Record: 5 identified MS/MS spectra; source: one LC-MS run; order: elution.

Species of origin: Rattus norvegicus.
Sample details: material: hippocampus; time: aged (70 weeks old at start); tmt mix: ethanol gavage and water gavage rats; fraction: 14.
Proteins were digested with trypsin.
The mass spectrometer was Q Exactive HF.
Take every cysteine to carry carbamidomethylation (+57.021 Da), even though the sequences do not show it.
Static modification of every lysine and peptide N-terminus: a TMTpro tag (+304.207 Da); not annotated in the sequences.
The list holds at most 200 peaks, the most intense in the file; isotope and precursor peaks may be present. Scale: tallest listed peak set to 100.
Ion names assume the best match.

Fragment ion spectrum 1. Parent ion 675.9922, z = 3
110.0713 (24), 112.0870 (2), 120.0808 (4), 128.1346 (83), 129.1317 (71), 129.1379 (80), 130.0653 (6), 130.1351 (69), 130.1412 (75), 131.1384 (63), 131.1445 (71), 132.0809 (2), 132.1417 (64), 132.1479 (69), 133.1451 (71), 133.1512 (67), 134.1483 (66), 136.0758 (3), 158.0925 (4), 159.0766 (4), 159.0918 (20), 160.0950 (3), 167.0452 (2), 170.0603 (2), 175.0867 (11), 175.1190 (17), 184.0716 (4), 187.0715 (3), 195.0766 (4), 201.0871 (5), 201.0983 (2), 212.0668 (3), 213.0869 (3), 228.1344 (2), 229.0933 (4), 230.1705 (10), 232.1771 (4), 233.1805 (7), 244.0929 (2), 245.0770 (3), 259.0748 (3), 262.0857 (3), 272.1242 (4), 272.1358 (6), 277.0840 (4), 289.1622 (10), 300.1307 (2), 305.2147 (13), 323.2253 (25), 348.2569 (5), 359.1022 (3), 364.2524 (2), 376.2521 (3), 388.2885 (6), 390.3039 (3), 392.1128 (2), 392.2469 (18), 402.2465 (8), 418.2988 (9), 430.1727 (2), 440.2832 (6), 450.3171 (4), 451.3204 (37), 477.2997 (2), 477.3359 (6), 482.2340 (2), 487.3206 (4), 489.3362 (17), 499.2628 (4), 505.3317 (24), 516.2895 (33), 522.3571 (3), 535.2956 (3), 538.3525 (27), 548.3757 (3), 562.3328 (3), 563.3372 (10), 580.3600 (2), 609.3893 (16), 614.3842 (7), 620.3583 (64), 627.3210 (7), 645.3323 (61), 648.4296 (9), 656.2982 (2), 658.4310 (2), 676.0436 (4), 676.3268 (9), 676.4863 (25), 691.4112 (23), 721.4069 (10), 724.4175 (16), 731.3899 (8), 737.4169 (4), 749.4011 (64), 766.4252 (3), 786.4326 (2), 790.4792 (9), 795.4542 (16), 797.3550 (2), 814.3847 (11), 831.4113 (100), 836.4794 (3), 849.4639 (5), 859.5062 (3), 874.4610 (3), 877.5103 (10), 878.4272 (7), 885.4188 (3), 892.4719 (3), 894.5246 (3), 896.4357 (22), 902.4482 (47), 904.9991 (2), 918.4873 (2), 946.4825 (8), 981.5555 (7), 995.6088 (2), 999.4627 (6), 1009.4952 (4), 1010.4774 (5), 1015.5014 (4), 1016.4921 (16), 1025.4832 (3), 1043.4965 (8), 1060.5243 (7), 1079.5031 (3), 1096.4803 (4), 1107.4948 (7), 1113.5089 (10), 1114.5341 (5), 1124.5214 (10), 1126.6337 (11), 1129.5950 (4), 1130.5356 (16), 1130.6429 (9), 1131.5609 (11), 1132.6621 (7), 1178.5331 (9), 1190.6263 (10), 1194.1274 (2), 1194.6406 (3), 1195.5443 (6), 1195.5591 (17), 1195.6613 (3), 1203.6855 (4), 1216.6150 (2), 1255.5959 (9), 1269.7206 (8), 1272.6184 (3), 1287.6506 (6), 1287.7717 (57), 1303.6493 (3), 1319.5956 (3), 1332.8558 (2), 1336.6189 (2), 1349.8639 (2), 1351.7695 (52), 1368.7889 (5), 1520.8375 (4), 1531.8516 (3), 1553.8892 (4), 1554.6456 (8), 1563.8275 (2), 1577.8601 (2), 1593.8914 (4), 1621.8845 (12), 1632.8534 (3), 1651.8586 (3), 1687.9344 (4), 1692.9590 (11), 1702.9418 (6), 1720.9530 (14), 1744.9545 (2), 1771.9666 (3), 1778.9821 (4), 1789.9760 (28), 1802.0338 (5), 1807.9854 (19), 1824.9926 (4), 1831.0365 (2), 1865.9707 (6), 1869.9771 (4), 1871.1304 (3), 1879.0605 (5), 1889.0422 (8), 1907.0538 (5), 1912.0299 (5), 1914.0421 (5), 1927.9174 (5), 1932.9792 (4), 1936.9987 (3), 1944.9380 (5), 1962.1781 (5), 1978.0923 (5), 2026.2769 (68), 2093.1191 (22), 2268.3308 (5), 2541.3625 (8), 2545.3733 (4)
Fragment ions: 112.09 is immonium R-NH3, 128.13 is tag reporter, 129.13 is tag reporter, 129.14 is tag reporter, 130.14 is tag reporter, 130.14 is tag reporter, 131.14 is tag reporter, 131.14 is tag reporter, 132.14 is tag reporter, 132.15 is tag reporter, 133.15 is tag reporter, 133.15 is tag reporter, 134.15 is tag reporter, 158.09 is y1-NH3, 159.09 is immonium W, 160.10 is immonium W 13C, 175.12 is y1, 201.10 is int NN-CO, 228.13 is int NL, 229.09 is int NN, 244.09 is int EN, 245.08 is int DE, 259.07 is int EM(ox)-H2O, 262.09 is int M(ox)N, 272.14 is y2-NH3, 277.08 is int EM(ox), 289.16 is y2, 300.13 is int NNA, 305.21 is whole tag, 364.25 is a1, 392.11 is int DEM(ox), 392.25 is b1, 402.25 is y3, 430.17 is int WEN, 477.34 is a2, 487.32 is b2-H2O, 499.26 is y4-NH3, 505.33 is b2, 516.29 is y4, 620.36 is b3, 627.32 is y5-H2O, 645.33 is y5, 721.41 is a4, 731.39 is b4-H2O, 749.40 is b4, 814.38 is y6-NH3, 831.41 is y6, 878.43 is b5-H2O, 885.42 is y7-NH3, 896.44 is b5, 902.45 is y7, 946.48 is b6-CH4SO, 999.46 is y8-NH3, 1010.48 is b6, 1016.49 is y8, 1060.52 is b7-CH4SO, 1107.49 is b7-NH3, 1113.51 is y9-NH3, 1124.52 is b7, 1130.54 is y9, 1131.56 is b8-CH4SO, 1178.53 is b8-NH3, 1195.56 is b8
Candidate: SIDEM(ox)NNAWENLNR
Estimated confidence: confident
Elemental formula: C78[13C]7H133N23[15N]2O30S
From protein: Microtubule-actin cross-linking factor 1 (Macf1, D3ZHV2)
Residues: 4128-4141
Organism: Rattus norvegicus

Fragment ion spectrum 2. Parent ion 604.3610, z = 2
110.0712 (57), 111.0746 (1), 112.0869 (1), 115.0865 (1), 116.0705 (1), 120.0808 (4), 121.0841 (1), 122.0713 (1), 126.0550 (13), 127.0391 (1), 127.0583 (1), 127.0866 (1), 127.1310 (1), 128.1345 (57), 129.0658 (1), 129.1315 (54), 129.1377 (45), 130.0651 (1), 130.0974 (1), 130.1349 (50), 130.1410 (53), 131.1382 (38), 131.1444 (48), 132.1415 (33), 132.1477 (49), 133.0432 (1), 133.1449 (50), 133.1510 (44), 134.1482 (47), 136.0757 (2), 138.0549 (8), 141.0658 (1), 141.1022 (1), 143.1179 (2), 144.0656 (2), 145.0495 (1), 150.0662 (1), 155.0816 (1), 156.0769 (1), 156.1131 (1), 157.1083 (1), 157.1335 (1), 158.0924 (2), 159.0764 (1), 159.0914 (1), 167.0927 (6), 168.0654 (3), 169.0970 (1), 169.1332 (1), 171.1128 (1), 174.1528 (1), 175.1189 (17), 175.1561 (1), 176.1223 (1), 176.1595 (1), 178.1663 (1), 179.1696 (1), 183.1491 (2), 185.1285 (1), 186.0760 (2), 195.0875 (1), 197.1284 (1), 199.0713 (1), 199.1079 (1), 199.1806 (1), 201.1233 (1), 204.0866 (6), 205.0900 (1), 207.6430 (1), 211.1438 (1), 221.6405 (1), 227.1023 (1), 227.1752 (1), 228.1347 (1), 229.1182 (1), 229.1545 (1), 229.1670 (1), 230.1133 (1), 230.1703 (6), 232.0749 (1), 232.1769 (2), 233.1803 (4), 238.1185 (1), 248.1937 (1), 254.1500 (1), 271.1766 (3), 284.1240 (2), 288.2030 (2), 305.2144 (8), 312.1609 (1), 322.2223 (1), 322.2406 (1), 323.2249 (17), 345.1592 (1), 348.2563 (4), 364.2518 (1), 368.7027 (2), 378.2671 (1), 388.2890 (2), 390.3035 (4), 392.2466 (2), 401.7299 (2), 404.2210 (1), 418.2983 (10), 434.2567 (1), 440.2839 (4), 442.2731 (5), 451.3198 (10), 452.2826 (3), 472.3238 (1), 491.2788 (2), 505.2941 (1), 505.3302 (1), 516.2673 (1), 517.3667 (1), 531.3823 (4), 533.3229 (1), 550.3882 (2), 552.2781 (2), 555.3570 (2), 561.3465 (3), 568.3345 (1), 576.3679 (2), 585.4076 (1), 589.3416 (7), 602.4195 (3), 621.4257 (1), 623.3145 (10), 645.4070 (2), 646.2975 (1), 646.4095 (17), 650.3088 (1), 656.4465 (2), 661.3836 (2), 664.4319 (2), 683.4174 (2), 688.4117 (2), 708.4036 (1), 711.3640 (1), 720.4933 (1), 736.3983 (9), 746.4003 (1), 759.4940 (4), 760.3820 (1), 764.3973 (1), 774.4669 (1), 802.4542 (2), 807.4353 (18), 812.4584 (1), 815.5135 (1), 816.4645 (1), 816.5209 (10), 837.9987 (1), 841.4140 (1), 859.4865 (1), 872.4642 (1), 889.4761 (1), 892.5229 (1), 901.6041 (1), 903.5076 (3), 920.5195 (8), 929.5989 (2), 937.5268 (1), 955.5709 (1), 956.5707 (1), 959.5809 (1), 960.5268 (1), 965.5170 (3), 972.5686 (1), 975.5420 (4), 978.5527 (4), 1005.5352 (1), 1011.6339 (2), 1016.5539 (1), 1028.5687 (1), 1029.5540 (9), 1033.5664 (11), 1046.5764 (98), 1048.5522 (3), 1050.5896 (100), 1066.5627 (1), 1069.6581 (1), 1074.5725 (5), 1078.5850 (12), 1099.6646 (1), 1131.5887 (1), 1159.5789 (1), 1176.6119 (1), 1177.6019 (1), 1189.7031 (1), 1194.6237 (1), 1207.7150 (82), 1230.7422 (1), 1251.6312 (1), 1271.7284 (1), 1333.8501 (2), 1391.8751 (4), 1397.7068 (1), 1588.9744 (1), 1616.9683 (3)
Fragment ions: 112.09 is immonium R-NH3, 127.13 is tag reporter, 128.13 is tag reporter, 129.13 is tag reporter, 129.14 is tag reporter, 130.13 is tag reporter, 130.14 is tag reporter, 131.14 is tag reporter, 131.14 is tag reporter, 132.14 is tag reporter, 132.15 is tag reporter, 133.04 is immonium C(cam), 133.14 is tag reporter, 133.15 is tag reporter, 134.15 is tag reporter, 157.11 is y1-H2O, 158.09 is y1-NH3, 175.12 is y1, 176.12 is y1 13C, 271.18 is y2-NH3, 288.20 is y2, 305.21 is whole tag, 364.25 is a1, 392.25 is b1, 472.32 is y4, 552.28 is b2, 585.41 is y5, 623.31 is b3, 656.45 is y6, 708.40 is a4, 736.40 is b4, 807.44 is b5, 892.52 is a6, 920.52 is b6, 1207.72 is p
Candidate: SCALALLR
Estimated confidence: probable
Elemental formula: C46[13C]7H95N13[15N]2O14S
From protein: SH2 domain containing 5 (Sh2d5, A0A096MJD8)
Residues: 366-373
Organism: Rattus norvegicus

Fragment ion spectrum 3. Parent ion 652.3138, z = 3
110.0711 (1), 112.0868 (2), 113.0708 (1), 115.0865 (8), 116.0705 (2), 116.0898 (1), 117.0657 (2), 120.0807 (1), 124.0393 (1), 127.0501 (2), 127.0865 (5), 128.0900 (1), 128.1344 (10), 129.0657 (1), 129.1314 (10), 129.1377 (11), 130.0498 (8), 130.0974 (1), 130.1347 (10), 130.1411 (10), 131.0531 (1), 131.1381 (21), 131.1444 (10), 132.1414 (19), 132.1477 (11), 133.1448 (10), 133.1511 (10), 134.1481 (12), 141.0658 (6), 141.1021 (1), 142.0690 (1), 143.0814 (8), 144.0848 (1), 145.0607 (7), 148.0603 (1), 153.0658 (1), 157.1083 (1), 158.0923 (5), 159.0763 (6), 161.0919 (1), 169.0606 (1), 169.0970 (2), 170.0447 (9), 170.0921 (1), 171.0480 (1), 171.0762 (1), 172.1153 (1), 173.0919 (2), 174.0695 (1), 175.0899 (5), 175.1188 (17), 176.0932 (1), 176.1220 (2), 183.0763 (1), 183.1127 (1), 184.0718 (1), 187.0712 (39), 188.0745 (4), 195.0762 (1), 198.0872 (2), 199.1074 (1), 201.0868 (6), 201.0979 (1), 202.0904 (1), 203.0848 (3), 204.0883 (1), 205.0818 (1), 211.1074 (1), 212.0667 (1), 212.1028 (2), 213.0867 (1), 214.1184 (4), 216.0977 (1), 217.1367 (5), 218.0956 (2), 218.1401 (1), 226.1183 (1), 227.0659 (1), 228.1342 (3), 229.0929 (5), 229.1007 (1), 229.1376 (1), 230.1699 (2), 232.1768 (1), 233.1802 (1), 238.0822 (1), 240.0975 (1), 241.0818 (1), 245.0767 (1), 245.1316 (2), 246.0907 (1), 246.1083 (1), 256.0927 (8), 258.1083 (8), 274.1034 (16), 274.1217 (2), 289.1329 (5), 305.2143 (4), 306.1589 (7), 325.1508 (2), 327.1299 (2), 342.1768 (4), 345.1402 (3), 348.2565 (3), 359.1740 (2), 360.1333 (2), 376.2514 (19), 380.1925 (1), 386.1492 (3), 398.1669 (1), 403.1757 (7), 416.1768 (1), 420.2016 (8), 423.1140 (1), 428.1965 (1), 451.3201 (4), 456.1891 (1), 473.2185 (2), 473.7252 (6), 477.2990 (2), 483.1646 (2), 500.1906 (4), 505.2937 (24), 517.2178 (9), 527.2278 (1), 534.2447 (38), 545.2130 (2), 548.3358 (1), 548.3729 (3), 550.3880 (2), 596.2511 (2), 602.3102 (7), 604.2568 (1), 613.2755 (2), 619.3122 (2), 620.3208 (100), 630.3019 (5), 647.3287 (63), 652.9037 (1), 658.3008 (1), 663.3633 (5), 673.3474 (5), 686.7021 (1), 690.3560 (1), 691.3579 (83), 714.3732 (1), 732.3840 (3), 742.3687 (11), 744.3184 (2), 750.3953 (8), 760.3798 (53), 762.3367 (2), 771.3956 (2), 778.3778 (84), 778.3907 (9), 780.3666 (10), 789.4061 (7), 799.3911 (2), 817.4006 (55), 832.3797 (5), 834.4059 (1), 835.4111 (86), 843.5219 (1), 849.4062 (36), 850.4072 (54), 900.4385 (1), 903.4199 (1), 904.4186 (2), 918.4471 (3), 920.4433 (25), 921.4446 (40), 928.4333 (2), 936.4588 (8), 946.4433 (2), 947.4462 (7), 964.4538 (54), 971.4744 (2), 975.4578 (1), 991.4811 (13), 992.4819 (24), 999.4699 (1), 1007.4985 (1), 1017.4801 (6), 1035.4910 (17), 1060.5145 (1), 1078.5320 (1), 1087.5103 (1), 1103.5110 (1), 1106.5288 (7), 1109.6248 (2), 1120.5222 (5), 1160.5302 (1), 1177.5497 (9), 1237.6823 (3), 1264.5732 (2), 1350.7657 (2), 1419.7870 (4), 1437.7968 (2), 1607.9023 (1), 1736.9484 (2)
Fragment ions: 112.09 is immonium R-NH3, 115.09 is int AA-CO, 116.09 is int AA-CO 13C, 117.07 is int SG-CO, 127.05 is int SG-H2O, 128.13 is tag reporter, 129.13 is tag reporter, 129.14 is tag reporter, 130.13 is tag reporter, 130.14 is tag reporter, 131.14 is tag reporter, 131.14 is tag reporter, 132.14 is tag reporter, 132.15 is tag reporter, 133.14 is tag reporter, 133.15 is tag reporter, 134.15 is tag reporter, 141.07 is int AS-H2O, 142.07 is int AS-H2O 13C, 143.08 is int AA, 144.08 is int AA 13C, 145.06 is int SG, 157.11 is y1-H2O, 158.09 is y1-NH3, 159.08 is int AS, 173.09 is int EA-CO, 175.09 is int AM-CO, 175.12 is y1, 176.09 is int AM-CO 13C, 176.12 is y1 13C, 183.08 is int EA-H2O, 187.07 is int DA, 188.07 is int DA 13C, 198.09 is int ASG-H2O, 201.09 is int EA, 201.10 is int NN-CO, 202.09 is int EA 13C, 203.08 is int AM, 204.09 is int AM 13C, 214.12 is int AAA, 216.10 is int ASG, 217.14 is int ML-CO, 218.10 is int NM-CO, 218.14 is int ML-CO 13C, 227.07 is int ED-H2O, 228.13 is int LN, 229.09 is int NN, 229.14 is int LN 13C, 240.10 is int GEA-H2O, 245.08 is int ED, 245.13 is int ML, 246.09 is int NM, 256.09 is int DAS-H2O, 258.11 is int GEA, 274.10 is int DAS, 274.12 is int AAM, 289.13 is y2-NH3, 305.21 is whole tag, 306.16 is y2, 342.18 is int LNN, 345.14 is int ASGE, 348.26 is a1, 359.17 is int MLN, 360.13 is int NNM, 376.25 is b1, 403.18 is y3-NH3, 420.20 is y3, 473.22 is int MLNN, 477.30 is a2, 505.29 is b2, 517.22 is y4-NH3, 534.24 is y4, 602.31 is b3-H2O, 620.32 is b3, 630.30 is y5-NH3, 647.33 is y5, 663.36 is a4, 673.35 is b4-H2O, 691.36 is b4, 750.40 is a5, 760.38 is b5-H2O, 778.39 is b5, 817.40 is b6-H2O, 832.38 is y7-NH3, 835.41 is b6, 849.41 is y7, 903.42 is y8-NH3, 920.44 is y8, 936.46 is a7, 946.44 is b7-H2O, 964.45 is b7, 991.48 is y9, 1007.50 is a8, 1017.48 is b8-H2O, 1035.49 is b8, 1078.53 is a9, 1106.53 is b9, 1120.52 is y10, 1264.57 is y12
Candidate: AEDASGEAAAMLNNMR
Estimated confidence: confident
Elemental formula: C72[13C]7H132N22[15N]2O29S2
From protein: Solute carrier family 12 member 5 (Slc12a5, Q63633)
Residues: 239-254
Organism: Rattus norvegicus

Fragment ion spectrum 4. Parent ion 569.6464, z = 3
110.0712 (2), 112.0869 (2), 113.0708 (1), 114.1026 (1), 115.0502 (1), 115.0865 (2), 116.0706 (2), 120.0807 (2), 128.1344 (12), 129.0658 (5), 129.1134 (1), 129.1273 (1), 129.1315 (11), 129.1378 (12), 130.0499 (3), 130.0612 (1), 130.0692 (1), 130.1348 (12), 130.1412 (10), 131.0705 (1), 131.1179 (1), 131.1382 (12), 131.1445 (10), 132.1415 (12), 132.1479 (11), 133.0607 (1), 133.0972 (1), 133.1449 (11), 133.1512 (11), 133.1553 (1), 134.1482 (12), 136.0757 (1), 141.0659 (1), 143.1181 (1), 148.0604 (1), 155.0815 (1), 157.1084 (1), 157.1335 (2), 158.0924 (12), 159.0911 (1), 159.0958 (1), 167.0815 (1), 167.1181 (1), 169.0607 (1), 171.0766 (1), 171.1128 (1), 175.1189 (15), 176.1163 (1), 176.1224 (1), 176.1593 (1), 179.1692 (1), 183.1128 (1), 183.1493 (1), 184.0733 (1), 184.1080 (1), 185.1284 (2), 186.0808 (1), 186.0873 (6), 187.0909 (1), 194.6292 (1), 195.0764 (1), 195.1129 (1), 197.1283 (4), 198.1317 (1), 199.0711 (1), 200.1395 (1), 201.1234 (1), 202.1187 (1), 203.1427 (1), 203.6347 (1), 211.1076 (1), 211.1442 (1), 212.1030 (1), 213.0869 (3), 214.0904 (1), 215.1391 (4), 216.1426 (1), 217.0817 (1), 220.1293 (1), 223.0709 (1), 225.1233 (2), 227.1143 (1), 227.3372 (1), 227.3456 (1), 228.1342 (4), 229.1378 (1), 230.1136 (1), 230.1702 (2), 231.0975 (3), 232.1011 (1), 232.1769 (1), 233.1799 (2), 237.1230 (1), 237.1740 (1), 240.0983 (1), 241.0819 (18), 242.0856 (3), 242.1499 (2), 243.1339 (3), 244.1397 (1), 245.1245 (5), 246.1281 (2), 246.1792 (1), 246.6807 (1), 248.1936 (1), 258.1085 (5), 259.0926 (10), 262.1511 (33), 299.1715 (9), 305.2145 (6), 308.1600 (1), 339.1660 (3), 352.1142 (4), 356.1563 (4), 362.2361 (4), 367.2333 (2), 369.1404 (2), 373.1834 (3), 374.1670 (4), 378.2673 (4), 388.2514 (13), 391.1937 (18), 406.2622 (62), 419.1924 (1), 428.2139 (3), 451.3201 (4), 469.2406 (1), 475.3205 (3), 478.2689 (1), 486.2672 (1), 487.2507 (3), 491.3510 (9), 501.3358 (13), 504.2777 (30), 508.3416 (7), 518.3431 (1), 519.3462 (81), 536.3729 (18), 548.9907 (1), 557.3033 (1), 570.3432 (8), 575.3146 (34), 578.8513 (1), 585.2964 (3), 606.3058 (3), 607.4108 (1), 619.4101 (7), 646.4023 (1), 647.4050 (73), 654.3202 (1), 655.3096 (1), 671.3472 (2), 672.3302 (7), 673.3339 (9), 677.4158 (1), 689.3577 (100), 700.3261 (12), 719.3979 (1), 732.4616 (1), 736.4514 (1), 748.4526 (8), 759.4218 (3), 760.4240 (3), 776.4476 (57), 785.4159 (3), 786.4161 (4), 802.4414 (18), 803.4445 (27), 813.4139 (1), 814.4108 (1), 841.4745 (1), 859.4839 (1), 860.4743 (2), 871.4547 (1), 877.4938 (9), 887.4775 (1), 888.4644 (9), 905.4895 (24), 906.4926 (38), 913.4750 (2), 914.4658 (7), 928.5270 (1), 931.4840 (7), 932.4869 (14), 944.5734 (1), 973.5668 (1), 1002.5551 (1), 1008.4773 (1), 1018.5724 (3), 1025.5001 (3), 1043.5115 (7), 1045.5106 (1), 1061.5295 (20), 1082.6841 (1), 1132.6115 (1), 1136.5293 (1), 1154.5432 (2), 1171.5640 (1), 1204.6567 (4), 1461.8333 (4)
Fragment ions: 112.09 is immonium R-NH3, 128.13 is tag reporter, 129.11 is immonium R, 129.13 is tag reporter, 129.13 is tag reporter, 129.14 is tag reporter, 130.13 is tag reporter, 130.14 is tag reporter, 131.14 is tag reporter, 131.14 is tag reporter, 132.14 is tag reporter, 132.15 is tag reporter, 133.14 is tag reporter, 133.15 is tag reporter, 133.16 is tag reporter, 134.15 is tag reporter, 157.11 is y1-H2O, 157.13 is int AL-CO, 158.09 is y1-NH3, 159.10 is y1-NH3 13C, 175.12 is y1, 176.12 is y1 13C, 185.13 is int AL, 186.09 is int NA, 187.09 is int NA 13C, 199.07 is int ES-H2O, 200.14 is int IN-CO, 215.14 is int EI-CO, 216.14 is int EI-CO 13C, 217.08 is int ES, 225.12 is int EI-H2O, 228.13 is int IN, 229.14 is int IN 13C, 230.11 is int QE-CO, 231.10 is int EE-CO, 232.10 is int EE-CO 13C, 240.10 is int QE-H2O, 241.08 is int EE-H2O, 242.09 is int EE-H2O 13C, 242.15 is int LQ, 243.13 is int EI, 244.14 is y2-H2O, 245.12 is y2-NH3, 246.13 is y2-NH3 13C, 258.11 is int QE, 259.09 is int EE, 262.15 is y2, 299.17 is int INA, 305.21 is whole tag, 373.18 is y3-H2O, 374.17 is y3-NH3, 378.27 is a1, 391.19 is y3, 406.26 is b1, 428.21 is int EINA, 486.27 is y4-H2O, 487.25 is y4-NH3, 491.35 is a2, 501.34 is b2-H2O, 504.28 is y4, 519.35 is b2, 557.30 is y5-H2O, 575.31 is y5, 619.41 is a3, 647.41 is b3, 671.35 is y6-H2O, 672.33 is y6-NH3, 689.36 is y6, 748.45 is a4, 759.42 is b4-NH3, 776.45 is b4, 785.42 is y7-NH3, 802.44 is y7, 877.49 is a5, 887.48 is b5-H2O, 888.46 is b5-NH3, 905.49 is b5, 913.48 is y8-H2O, 914.47 is y8-NH3, 931.48 is y8, 1018.57 is b6, 1132.61 is b7, 1171.56 is y10-NH3
Candidate: TLQEEINALESR
Estimated confidence: confident
Elemental formula: C66[13C]7H124N18[15N]2O26

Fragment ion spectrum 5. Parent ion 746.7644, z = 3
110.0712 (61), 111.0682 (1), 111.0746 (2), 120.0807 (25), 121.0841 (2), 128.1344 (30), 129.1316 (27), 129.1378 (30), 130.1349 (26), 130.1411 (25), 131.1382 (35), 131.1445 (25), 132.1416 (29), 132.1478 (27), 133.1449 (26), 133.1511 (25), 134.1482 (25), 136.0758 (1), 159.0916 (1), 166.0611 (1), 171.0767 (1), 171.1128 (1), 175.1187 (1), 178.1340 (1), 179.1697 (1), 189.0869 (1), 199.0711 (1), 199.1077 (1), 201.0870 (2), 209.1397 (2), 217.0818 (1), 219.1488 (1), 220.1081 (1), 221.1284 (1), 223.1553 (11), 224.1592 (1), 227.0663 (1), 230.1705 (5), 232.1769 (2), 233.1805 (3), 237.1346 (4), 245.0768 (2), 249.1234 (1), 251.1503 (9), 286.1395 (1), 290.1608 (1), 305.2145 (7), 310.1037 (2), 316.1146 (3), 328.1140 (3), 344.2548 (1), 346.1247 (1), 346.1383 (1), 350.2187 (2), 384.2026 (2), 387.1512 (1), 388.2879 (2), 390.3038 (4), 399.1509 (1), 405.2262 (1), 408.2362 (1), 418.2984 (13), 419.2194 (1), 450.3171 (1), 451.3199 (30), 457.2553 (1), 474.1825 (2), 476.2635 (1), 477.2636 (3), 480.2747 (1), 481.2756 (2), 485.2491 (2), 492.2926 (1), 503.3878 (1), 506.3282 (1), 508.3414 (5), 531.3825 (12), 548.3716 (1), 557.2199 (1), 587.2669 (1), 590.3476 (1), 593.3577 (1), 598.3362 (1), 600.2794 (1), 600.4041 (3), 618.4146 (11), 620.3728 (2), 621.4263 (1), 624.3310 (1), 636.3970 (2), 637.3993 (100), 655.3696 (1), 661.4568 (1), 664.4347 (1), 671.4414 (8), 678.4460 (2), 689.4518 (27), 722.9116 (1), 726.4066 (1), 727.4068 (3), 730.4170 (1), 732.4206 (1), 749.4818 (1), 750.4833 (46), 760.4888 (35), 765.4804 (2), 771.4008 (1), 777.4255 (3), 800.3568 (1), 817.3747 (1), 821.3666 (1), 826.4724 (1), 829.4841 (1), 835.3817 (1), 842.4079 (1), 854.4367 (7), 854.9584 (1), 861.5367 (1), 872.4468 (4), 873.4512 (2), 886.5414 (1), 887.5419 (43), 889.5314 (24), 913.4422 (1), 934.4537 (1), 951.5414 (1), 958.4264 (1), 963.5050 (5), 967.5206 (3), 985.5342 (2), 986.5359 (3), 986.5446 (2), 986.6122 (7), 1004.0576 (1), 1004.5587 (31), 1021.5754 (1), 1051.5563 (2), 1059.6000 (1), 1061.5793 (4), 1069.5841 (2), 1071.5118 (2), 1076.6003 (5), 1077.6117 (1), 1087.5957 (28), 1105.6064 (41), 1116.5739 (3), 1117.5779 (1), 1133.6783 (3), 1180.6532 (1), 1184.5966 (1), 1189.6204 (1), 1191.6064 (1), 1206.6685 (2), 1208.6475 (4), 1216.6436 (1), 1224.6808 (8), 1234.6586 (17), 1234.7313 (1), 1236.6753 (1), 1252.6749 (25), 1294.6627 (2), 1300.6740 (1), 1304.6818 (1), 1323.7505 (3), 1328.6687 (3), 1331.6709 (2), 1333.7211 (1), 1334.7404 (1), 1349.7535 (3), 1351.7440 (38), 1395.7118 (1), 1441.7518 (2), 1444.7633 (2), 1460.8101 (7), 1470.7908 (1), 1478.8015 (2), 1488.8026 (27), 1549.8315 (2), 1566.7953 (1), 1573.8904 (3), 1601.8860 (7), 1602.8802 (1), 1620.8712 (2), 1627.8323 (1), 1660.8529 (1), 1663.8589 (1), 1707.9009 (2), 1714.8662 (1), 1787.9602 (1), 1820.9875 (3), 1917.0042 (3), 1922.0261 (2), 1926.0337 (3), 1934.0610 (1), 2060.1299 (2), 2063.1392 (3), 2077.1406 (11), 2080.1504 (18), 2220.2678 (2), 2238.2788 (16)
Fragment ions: 110.07 is immonium H, 111.07 is immonium H 13C, 120.08 is immonium F, 121.08 is immonium F 13C, 128.13 is tag reporter, 129.13 is tag reporter, 129.14 is tag reporter, 130.13 is tag reporter, 130.14 is tag reporter, 131.14 is tag reporter, 131.14 is tag reporter, 132.14 is tag reporter, 132.15 is tag reporter, 133.14 is tag reporter, 133.15 is tag reporter, 134.15 is tag reporter, 159.09 is immonium W, 189.09 is int DT-CO, 199.07 is int DT-H2O, 201.09 is int AE, 209.14 is int VH-CO, 217.08 is int DT, 221.13 is int TF-CO, 223.16 is int HI-CO, 224.16 is int HI-CO 13C, 227.07 is int ED-H2O, 237.13 is int VH, 245.08 is int ED, 249.12 is int TF, 251.15 is int HI, 305.21 is whole tag, 316.11 is int AED, 328.11 is int EDT-H2O, 346.12 is int EDT, 350.22 is int VHI, 384.20 is int FVH, 387.15 is int AAED, 390.30 is a1, 418.30 is b1, 451.32 is y1, 485.25 is int TFVH, 503.39 is a2, 531.38 is b2, 600.40 is b3-H2O, 618.41 is b3, 620.37 is y2-NH3, 637.40 is y2, 661.46 is a4, 671.44 is b4-H2O, 689.45 is b4, 750.48 is y3, 760.49 is b5, 861.54 is a6, 887.54 is y4, 889.53 is b6, 986.54 is b7-H2O, 986.61 is y5, 1004.56 is b7, 1077.61 is a8, 1087.60 is b8-H2O, 1105.61 is b8, 1133.68 is y6, 1224.68 is a9, 1234.66 is b9-H2O, 1234.73 is y7, 1252.67 is b9, 1323.75 is a10, 1333.72 is b10-H2O, 1349.75 is y8, 1351.74 is b10, 1460.81 is a11, 1470.79 is b11-H2O, 1478.80 is y9, 1488.80 is b11, 1549.83 is y10, 1573.89 is a12, 1601.89 is b12, 1602.88 is b12 13C, 1620.87 is y11, 1707.90 is y12, 1787.96 is b13, 1820.99 is y13, 2238.28 is p
Candidate: LLSAAEDTFVHIWK
Estimated confidence: confident
Elemental formula: C93[13C]14H166N20[15N]4O27
Apparently also in the isolation window: GFDFTLMVAGESGLGK, charge 3, m/z 746.41; its peaks: 508.34 is y2, 621.43 is y3, 624.33 is b3, 678.45 is y4, 765.48 is y5, 771.40 is b4, 872.45 is b5, 951.54 is y7, 985.53 is b6, 1116.57 is b7